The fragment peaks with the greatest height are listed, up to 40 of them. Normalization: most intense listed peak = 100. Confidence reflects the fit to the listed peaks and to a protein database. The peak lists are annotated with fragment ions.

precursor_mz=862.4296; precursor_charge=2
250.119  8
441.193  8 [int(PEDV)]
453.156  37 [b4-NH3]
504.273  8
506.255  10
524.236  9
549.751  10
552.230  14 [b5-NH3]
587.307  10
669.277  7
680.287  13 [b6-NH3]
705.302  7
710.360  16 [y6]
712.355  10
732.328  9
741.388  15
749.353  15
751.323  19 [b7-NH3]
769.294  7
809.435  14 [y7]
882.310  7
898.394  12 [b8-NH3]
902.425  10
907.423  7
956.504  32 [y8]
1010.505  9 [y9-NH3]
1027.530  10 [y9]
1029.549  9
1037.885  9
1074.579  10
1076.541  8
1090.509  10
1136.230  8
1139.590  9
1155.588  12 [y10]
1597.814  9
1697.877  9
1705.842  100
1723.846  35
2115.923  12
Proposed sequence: QPEDVQAFVTEVAYK
Est. probability: 0.90
Modifications: none
Calculated mass: 1722.8465 Da
Intensity explained: 34%
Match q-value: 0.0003
Protein match: Dihydroxyacetone phosphate acyltransferase (Gnpat, P98192)
Residues: 357-371
Precursor neutral mass: 1722.845 Da
Order taken from the database: Q1-V5, T10-K15

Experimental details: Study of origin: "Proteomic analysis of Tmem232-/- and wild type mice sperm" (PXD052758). The biological material was derived from Mus musculus. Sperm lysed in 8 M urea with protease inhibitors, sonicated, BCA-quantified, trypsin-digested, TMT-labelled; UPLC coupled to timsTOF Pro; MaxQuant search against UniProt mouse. The sample: material: sperm from caudal epididymis; time: 8 weeks old; multiplexed genotypes: Tmem232 knockout and wild type. The sample was digested using trypsin. Acquisition was done on timsTOF Pro. Note that fragments of known charge are reported as if singly charged.